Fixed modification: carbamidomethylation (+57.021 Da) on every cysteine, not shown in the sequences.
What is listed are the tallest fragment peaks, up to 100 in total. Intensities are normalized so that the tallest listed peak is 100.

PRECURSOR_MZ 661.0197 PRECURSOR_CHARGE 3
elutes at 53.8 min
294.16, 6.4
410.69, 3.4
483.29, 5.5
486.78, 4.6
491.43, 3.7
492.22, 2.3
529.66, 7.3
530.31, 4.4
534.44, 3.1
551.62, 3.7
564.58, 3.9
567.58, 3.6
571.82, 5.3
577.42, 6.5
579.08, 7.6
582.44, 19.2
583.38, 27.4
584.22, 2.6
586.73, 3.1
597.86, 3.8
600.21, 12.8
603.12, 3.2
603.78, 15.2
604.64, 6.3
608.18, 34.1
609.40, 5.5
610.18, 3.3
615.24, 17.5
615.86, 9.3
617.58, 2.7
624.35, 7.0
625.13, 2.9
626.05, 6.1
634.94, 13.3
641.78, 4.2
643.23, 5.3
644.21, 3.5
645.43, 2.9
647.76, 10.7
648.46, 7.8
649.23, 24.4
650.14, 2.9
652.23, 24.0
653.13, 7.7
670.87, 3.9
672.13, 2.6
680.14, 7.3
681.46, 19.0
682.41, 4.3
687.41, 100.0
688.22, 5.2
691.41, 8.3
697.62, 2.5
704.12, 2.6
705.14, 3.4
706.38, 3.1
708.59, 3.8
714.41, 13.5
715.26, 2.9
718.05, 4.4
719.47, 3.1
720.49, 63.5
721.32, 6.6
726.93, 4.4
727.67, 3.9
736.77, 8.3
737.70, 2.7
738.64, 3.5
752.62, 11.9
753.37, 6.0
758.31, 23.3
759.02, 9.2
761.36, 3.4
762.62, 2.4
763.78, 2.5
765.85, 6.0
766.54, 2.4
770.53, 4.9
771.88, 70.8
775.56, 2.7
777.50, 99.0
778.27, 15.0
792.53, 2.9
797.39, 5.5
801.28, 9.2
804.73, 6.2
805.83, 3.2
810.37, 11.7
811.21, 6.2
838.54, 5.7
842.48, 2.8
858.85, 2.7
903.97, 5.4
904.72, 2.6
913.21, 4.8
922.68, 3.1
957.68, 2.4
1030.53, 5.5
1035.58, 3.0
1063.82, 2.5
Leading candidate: GVTLAQASSK(+8.01)DSDIATTATK(+8.01)
Probability correct: 99%
Modifications: a heavy SILAC label on K10 and a heavy SILAC label on K20; Formula: C69[13C]12H141N19[15N]4O33; Precursor mass error: +1.3 ppm; Matched intensity: 21%; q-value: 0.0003; From protein: Large ribosomal subunit protein uL18 (rplR, A6QJ76); Location: 50-69; Protein's organism: Staphylococcus aureus; Measured neutral mass: 1980.037 Da; Order taken from the database: G1-K10, D11-D13, A15-T16, T17-K20
Matched peaks:
y6+ 600.21
y10+ 1030.53
b13++ 634.94
b14++ 691.41
b16++ 777.50
y6-H2O+ 582.44
y6-NH3+ 583.38
y8-H2O+ 810.37
y6-NH3+ M+1 584.22
y8-H2O+ M+1 811.21

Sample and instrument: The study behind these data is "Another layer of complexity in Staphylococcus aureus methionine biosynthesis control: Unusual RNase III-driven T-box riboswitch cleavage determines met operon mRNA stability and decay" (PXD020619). The sample comes from Staphylococcus aureus subsp. aureus str. Newman. The proteins were cleaved with trypsin. Fragmented using CID. Low-resolution MS/MS; allow 0.5 m/z on fragment masses.